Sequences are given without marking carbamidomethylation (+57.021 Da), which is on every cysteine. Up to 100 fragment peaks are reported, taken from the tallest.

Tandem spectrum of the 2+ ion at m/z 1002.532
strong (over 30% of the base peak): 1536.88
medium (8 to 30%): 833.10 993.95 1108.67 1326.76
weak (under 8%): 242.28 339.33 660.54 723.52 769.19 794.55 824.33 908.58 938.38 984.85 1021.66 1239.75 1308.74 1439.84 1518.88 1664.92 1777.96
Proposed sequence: EPIKPLSMSLNAGASYVAR
Reliability: almost certain, 99%
Other possibilities: none
Chemical formula: C88H146N24O27S | Matched intensity: 96% | Backbone bonds with an ion: 11 of 18 | Precursor neutral mass: 2003.049 Da
Explained peaks: 660.54 = b6-H2O; 723.52 = y7; 769.19 = y15++; 794.55 = y8; 824.33 = y16-H2O++; 833.10 = y16++; 908.58 = y9; 993.95 = prec-H2O++; 1021.66 = y10; 1108.67 = y11; 1239.75 = y12; 1308.74 = y13-H2O; 1326.76 = y13; 1439.84 = y14; 1518.88 = y15-H2O; 1536.88 = y15; 1664.92 = y16; 1777.96 = y17

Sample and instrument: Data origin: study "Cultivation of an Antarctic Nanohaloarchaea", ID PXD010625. Sample details: run type: fraction series; organism: Candidatus Nanohaloarchaeum antarcticus with Halorubrum lacusprofundi (enrichment co-culture); material: cells (whole cell protein extract); extract: SDS-PAGE gel slice, in-gel trypsin digest; fraction: gel slice below 52 kDa. The peptides result from digestion with trypsin. The instrument was Orbitrap Fusion Lumos. Low-resolution MS/MS; allow 0.5 m/z on fragment masses.